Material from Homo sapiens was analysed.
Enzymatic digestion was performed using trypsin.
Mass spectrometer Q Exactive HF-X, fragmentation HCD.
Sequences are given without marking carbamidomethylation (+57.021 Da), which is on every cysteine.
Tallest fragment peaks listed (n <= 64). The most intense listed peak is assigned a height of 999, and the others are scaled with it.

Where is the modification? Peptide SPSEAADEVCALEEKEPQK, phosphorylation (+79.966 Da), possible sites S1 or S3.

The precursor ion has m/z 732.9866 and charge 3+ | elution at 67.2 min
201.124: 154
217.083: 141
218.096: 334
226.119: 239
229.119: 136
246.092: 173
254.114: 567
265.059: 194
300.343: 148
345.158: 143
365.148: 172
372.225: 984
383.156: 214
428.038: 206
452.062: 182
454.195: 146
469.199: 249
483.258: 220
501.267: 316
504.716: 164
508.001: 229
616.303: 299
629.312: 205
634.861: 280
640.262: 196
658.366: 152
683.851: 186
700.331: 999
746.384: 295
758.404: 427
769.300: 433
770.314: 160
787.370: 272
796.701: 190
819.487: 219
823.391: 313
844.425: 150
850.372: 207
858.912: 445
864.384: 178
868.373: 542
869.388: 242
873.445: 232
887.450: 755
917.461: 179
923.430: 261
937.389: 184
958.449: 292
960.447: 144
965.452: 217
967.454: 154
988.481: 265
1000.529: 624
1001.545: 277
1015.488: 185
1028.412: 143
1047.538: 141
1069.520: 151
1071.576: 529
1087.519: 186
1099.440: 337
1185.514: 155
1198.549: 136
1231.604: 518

b2 at 265.059 and y18++ at 1015.488 can be matched with the modification on S1, but not with it on S3. The modification resides on S1; written in full, S[Phospho]PSEAADEVCALEEKEPQK.

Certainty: 0.98
Identified fragments: internal-EV-CO = 201.124, internal-SE = 217.083, internal-PQ = 226.119, internal-EV = 229.119, b3-H3PO4 = 254.114, b2 = 265.059, internal-CAL = 345.158, y3 = 372.225, b4-H3PO4 = 383.156, b5-H3PO4 = 454.195, y4-H2O = 483.258, y4 = 501.267, y10++ = 616.303, b7-H3PO4 = 640.262, prec-H3PO4+++ = 700.331, y6 = 758.404, b8-H3PO4 = 769.300, y14++ = 823.391, y15++ = 858.912, b16-H3PO4++ = 864.384, b9-H3PO4 = 868.373, y7 = 887.450, y16++ = 923.430, y8 = 1000.529, y18++ = 1015.488, b10-H3PO4 = 1028.412, y9 = 1071.576, b11-H3PO4 = 1099.440, y10 = 1231.604